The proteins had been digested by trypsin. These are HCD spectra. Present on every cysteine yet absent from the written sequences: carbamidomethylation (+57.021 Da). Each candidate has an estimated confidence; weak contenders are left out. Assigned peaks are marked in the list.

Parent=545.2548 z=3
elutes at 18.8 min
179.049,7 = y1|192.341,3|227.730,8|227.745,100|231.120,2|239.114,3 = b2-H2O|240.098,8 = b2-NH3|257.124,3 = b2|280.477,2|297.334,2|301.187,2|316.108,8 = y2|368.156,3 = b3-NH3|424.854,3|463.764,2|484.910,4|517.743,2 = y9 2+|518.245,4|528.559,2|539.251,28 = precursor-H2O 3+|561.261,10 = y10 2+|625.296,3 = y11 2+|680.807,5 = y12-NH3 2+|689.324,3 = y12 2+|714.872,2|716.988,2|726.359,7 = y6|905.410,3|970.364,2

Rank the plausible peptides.
QQQQSGNHPITVHC, near certain, 99%

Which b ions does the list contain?
b2.

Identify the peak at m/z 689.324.
The peak at m/z 689.324 is the ion y12 2+, which here means the last 12 residues (QQSGNHPITVHC), charge 2+.